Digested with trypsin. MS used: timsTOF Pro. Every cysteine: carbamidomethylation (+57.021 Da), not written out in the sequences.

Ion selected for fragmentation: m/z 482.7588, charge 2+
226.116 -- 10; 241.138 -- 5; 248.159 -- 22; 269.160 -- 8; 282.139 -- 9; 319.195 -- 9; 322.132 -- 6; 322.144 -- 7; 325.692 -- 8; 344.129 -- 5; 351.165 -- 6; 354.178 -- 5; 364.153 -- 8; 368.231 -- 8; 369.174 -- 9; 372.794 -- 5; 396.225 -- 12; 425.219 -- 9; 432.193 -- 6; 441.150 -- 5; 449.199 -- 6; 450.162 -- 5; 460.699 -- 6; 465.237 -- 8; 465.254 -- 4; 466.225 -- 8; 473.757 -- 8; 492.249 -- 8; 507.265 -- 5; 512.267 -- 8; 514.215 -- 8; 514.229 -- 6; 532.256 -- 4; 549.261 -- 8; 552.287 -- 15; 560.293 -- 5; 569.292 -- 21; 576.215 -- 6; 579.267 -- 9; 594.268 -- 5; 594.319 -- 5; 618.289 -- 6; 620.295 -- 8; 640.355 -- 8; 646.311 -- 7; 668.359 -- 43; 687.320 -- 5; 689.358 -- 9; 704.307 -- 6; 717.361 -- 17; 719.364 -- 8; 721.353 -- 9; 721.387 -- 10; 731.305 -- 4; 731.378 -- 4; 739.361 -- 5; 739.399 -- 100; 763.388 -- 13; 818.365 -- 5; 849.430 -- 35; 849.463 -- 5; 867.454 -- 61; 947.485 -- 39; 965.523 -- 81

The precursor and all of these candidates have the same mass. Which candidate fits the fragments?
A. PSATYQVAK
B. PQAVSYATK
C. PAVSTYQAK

Choice B (PQAVSYATK). The counts of b and y ions that match are 1 for A, 10 for B and 1 for C.

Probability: 0.99
Explained peaks: 226.116 b2+, 248.159 y2+, 269.160 a3+, 319.195 y3+, 396.225 b4+, 425.219 y8-H2O++, 465.237 b5-H2O+, 466.225 b5-NH3+, 473.757 precursor-H2O++, 569.292 y5+, 646.311 b6+, 668.359 y6+, 689.358 a7+, 717.361 b7+, 721.387 y7-H2O+, 739.399 y7+, 849.463 y8-H2O+, 867.454 y8+